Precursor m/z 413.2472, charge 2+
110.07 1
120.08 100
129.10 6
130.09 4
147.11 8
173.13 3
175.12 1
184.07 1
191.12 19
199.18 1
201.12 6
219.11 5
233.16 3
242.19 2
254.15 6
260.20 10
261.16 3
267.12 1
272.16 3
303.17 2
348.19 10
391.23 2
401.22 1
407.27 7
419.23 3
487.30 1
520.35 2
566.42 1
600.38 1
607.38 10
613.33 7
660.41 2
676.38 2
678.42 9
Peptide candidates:
1. FASLFLK (confidence 99%)
Mods: none; Calculated monoisotopic mass: 824.4796 Da; Intensity explained: 91%; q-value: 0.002; Residues the ladder does not order: none
Ion assignments: 120.08 = Imm-F; 191.12 = a2; 260.20 = y2; 607.38 = y5; 348.19 = int. SLF; 678.42 = y6; 147.11 = y1; 407.27 = y3; 201.12 = int. SL; 254.15 = int. ASL-H2O; 129.10 = y1-H2O; 219.11 = b2; 130.09 = y1-NH3; 233.16 = int. LF-CO; 272.16 = int. ASL; 173.13 = int. SL-CO; 261.16 = int. LF; 419.23 = b4; 391.23 = a4; 520.35 = y4; 660.41 = y6-H2O; 242.19 = y2-H2O; 401.22 = b4-H2O

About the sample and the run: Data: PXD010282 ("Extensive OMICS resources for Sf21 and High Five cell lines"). The study's record names Spodoptera frugiperda and Trichoplusia ni. The sample: strain: Sf21; material: cells; extract: tryptic peptides, high pH reversed-phase prefractionated; method: MaxQuant Andromeda peak list, HCD FTMS. Cleavage enzyme: trypsin. Fragment peaks have been charge-reduced to 1+ wherever their charge could be determined.